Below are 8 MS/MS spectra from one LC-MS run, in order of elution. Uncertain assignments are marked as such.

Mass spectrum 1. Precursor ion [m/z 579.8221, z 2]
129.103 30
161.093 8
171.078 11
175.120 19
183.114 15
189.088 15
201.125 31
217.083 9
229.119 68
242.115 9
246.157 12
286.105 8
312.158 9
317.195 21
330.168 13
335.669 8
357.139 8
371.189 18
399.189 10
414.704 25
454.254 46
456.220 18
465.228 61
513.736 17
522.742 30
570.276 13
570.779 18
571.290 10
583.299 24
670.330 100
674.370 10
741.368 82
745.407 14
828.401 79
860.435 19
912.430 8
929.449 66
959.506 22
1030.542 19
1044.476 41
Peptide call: KAVDAMTPIGR, high, 90%
Interpreted peaks:
129.103 30 ?
161.093 8 ?
171.078 11 ?
175.120 19 y1
183.114 15 b2-NH3
189.088 15 ?
201.125 31 ?
217.083 9 ?
229.119 68 ?
242.115 9 ?
246.157 12 ?
286.105 8 ?
312.158 9 ?
317.195 21 ?
330.168 13 ?
335.669 8 ?
357.139 8 ?
371.189 18 ?
399.189 10 ?
414.704 25 ?
454.254 46 ?
456.220 18 ?
465.228 61 ?
513.736 17 ?
522.742 30 ?
570.276 13 ?
570.779 18 ?
571.290 10 ?
583.299 24 ?
670.330 100 ?
674.370 10 y6
741.368 82 ?
745.407 14 y7
828.401 79 ?
860.435 19 y8
912.430 8 ?
929.449 66 ?
959.506 22 y9
1030.542 19 y10
1044.476 41 ?

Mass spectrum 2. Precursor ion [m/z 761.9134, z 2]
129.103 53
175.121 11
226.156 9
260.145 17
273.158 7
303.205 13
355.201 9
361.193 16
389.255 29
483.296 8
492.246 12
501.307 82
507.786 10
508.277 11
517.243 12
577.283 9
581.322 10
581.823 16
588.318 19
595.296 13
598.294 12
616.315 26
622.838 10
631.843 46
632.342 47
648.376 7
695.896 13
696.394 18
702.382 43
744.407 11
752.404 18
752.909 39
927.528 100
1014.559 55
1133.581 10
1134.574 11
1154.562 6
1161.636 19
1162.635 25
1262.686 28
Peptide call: MKTFSPKPTDITR at M+1, very high, 99%
Interpreted peaks:
129.103 53 ?
175.121 11 y1
226.156 9 PK internal
260.145 17 b2
273.158 7 ?
303.205 13 ?
355.201 9 ?
361.193 16 b3
389.255 29 y3
483.296 8 ?
492.246 12 ?
501.307 82 ?
507.786 10 y9^2
508.277 11 ?
517.243 12 ?
577.283 9 b5-H2O
581.322 10 y10^2
581.823 16 y10^2 M+1
588.318 19 ?
595.296 13 b5
598.294 12 ?
616.315 26 ?
622.838 10 y11-H2O^2
631.843 46 y11^2
632.342 47 y11^2 M+1
648.376 7 ?
695.896 13 y12^2
696.394 18 y12^2 M+1
702.382 43 y6
744.407 11 ?
752.404 18 p-H2O^2
752.909 39 p-NH3^2
927.528 100 y8
1014.559 55 y9
1133.581 10 b10
1134.574 11 ?
1154.562 6 ?
1161.636 19 y10
1162.635 25 y10 M+1
1262.686 28 y11

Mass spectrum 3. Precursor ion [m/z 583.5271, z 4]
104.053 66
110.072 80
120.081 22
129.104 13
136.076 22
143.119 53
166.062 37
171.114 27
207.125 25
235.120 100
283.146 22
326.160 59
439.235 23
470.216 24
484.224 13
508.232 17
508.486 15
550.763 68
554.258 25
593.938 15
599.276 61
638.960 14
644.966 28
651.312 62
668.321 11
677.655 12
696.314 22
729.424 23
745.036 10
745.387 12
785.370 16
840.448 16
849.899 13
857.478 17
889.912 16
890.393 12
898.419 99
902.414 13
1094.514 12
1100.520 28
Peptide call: GLMPHPEAFNHPTNHPDYTR, very high, 99%
Interpreted peaks:
104.053 66 imm M
110.072 80 imm H
120.081 22 imm F
129.104 13 ?
136.076 22 imm Y
143.119 53 a2
166.062 37 ?
171.114 27 b2
207.125 25 PH-CO internal
235.120 100 PH internal
283.146 22 ?
326.160 59 y5^2
439.235 23 y3
470.216 24 AFNH internal
484.224 13 ?
508.232 17 ?
508.486 15 ?
550.763 68 y9^2
554.258 25 y4
593.938 15 ?
599.276 61 y15^3
638.960 14 ?
644.966 28 y16^3
651.312 62 y5
668.321 11 ?
677.655 12 ?
696.314 22 PEAFNH internal
729.424 23 ?
745.036 10 ?
745.387 12 ?
785.370 16 y13^2
840.448 16 ?
849.899 13 y14^2
857.478 17 ?
889.912 16 y15-NH3^2
890.393 12 ?
898.419 99 y15^2
902.414 13 y7
1094.514 12 b10
1100.520 28 y9

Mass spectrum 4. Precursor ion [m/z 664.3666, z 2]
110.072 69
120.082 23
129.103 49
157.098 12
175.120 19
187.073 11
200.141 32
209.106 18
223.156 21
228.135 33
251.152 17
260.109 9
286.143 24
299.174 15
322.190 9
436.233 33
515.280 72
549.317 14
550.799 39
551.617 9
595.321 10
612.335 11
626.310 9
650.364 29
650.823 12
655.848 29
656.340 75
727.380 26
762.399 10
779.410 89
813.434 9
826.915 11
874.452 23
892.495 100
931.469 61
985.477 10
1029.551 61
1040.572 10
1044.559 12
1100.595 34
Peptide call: NLAHIESGAIFR, very high, 99%
Interpreted peaks:
110.072 69 imm H
120.082 23 imm F
129.103 49 ?
157.098 12 ?
175.120 19 y1
187.073 11 ?
200.141 32 a2
209.106 18 AH internal
223.156 21 HI-CO internal
228.135 33 b2
251.152 17 HI internal
260.109 9 ?
286.143 24 ?
299.174 15 b3
322.190 9 y2
436.233 33 b4
515.280 72 y9^2
549.317 14 b5
550.799 39 y10^2
551.617 9 ?
595.321 10 ?
612.335 11 ?
626.310 9 ?
650.364 29 y6
650.823 12 ?
655.848 29 p-NH3^2
656.340 75 ?
727.380 26 ?
762.399 10 ?
779.410 89 y7
813.434 9 ?
826.915 11 ?
874.452 23 ?
892.495 100 y8
931.469 61 ?
985.477 10 ?
1029.551 61 y9
1040.572 10 ?
1044.559 12 ?
1100.595 34 y10

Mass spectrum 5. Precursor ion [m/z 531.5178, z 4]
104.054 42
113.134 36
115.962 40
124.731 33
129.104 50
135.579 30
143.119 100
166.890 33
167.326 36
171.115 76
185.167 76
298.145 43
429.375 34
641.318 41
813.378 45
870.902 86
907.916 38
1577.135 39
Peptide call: none found

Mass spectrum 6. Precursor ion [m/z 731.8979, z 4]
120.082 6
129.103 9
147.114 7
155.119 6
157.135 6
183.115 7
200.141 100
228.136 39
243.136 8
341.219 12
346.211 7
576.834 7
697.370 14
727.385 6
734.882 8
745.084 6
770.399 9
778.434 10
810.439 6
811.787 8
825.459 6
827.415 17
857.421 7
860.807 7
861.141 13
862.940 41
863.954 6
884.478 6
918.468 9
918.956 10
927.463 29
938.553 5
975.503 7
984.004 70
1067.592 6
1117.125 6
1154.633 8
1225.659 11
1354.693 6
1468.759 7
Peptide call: NGTAFTVTIEAAKDVTTGVSAADRVTTVK at M+1, low, 55%
Interpreted peaks:
120.082 6 imm F
129.103 9 y1-H2O
147.114 7 y1
155.119 6 ?
157.135 6 ?
183.115 7 ?
200.141 100 ?
228.136 39 ?
243.136 8 ?
341.219 12 ?
346.211 7 ?
576.834 7 ?
697.370 14 ?
727.385 6 p-NH3^4
734.882 8 ?
745.084 6 y22^3
770.399 9 ?
778.434 10 ?
810.439 6 y16^2
811.787 8 y24^3
825.459 6 ?
827.415 17 ?
857.421 7 ?
860.807 7 y25^3
861.141 13 y25^3 M+1
862.940 41 ?
863.954 6 ?
884.478 6 y26^3
918.468 9 ?
918.956 10 ?
927.463 29 ?
938.553 5 ?
975.503 7 ?
984.004 70 ?
1067.592 6 ?
1117.125 6 y22^2
1154.633 8 ?
1225.659 11 ?
1354.693 6 ?
1468.759 7 ?

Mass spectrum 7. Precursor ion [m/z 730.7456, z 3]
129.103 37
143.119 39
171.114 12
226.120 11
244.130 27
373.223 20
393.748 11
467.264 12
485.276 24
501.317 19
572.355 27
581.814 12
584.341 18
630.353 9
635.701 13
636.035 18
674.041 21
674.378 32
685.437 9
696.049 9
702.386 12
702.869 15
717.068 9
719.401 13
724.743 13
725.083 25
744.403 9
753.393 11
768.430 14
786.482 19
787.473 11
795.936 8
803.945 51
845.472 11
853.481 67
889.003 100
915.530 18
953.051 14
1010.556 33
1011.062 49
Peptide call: GIDKAVASVVAELETLAKPTR with a sodium ion in place of a proton (+21.982 Da); the site is not settled, high, 90%
Interpreted peaks:
129.103 37 ?
143.119 39 a2
171.114 12 b2
226.120 11 ?
244.130 27 DK internal
373.223 20 y3
393.748 11 y7^2
467.264 12 b5-H2O
485.276 24 b5
501.317 19 y4
572.355 27 y5
581.814 12 b12^2
584.341 18 b6
630.353 9 ?
635.701 13 y18^3
636.035 18 y18^3 M+1
674.041 21 y19^3
674.378 32 y19^3 M+1
685.437 9 y6
696.049 9 ?
702.386 12 ?
702.869 15 b14^2
717.068 9 ?
719.401 13 ?
724.743 13 p-H2O^3
725.083 25 p-NH3^3
744.403 9 b15-H2O^2
753.393 11 b15^2
768.430 14 y14^2
786.482 19 y7
787.473 11 ?
795.936 8 ?
803.945 51 y15^2
845.472 11 b17^2
853.481 67 y16^2
889.003 100 y17^2
915.530 18 y8
953.051 14 y18^2
1010.556 33 y19^2
1011.062 49 y19^2 M+1

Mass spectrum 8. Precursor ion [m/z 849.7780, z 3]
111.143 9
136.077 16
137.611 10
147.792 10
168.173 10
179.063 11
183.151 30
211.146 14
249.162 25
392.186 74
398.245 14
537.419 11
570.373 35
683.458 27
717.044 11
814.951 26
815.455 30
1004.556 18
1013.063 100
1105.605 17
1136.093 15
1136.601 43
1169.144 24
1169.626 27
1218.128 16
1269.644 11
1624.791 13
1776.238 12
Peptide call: LYDMPALDPDEVLEQILPVAKR and a sodium ion in place of a proton (+21.982 Da), position not fixed by the fragments, low, 40%
Interpreted peaks:
111.143 9 ?
136.077 16 imm Y
137.611 10 ?
147.792 10 ?
168.173 10 ?
179.063 11 ?
183.151 30 LP-CO internal
211.146 14 LP internal
249.162 25 a2
392.186 74 b3
398.245 14 ?
537.419 11 ?
570.373 35 y5
683.458 27 y6
717.044 11 ?
814.951 26 y14^2
815.455 30 y14^2 M+1
1004.556 18 y18-NH3^2
1013.063 100 y18^2
1105.605 17 ?
1136.093 15 y20^2
1136.601 43 ?
1169.144 24 ?
1169.626 27 ?
1218.128 16 ?
1269.644 11 ?
1624.791 13 ?
1776.238 12 ?

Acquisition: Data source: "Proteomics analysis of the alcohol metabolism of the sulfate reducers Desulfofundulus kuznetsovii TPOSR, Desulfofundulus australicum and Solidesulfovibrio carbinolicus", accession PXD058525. Experimental condition: material: cells; genotype: wild type; treatment: electron donor: ethanol; dose: 20 mM; medium: sulfate basal medium with cobalt and vitamin B12; time: mid-exponential phase. The proteins were cleaved with trypsin. Tandem mass spectra were obtained on Orbitrap Exploris 480 by means of HCD fragmentation.